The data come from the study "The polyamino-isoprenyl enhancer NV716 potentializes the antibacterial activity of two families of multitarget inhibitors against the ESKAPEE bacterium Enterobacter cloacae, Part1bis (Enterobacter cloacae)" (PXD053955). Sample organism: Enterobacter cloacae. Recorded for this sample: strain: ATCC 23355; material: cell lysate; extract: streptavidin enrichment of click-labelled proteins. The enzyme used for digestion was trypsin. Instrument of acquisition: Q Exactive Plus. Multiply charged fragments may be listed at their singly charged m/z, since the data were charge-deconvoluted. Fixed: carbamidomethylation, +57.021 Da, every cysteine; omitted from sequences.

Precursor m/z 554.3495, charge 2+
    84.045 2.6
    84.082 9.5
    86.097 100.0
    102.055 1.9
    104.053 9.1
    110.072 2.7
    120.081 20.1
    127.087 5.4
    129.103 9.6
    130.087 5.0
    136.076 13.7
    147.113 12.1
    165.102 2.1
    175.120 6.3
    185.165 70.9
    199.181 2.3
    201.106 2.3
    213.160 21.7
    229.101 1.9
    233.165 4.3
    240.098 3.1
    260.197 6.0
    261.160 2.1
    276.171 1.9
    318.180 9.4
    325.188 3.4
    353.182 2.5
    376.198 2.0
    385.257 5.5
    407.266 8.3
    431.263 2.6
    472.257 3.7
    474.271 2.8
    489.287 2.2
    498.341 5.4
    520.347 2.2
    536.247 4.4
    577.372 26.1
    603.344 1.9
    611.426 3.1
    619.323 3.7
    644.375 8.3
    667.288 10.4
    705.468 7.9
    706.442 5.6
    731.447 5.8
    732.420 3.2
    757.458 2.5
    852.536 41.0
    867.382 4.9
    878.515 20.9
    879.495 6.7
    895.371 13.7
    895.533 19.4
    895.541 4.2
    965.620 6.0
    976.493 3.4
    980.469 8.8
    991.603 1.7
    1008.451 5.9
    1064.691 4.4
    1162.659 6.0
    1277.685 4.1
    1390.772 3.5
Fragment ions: 147.113: y1 +K, 260.197: y2 +I, 407.266: y3 +F, 520.347: y4 +L, 577.372: y5 +G, 895.541: y7 +FK(carb), 213.160: b2 +VI, 129.103: y1-H2O, 130.087: y1-NH3, 731.447: y6-NH3, 878.515: y7-NH3, 991.603: y8-NH3, 185.165: a2, 233.165: IF-CO internal, 261.160: IF internal, 318.180: GLF internal, 376.198: FK(carb)G internal, 431.263: GLFI internal, 489.287: IFK(carb)G internal, 84.082: immonium K-NH3, 86.097: immonium L/I, 120.081: immonium F
Top candidate: VIFK(carb)GLFIK
How sure: 75%
Lower-ranked matches: (carb)-VIFKGLFIK (prob. 10%)
Protein match: L-threonine 3-dehydrogenase (tdh, A0A157GTI6)
Residues: 276-284
Species: Enterobacter cloacae
Observed mass: 1106.684 Da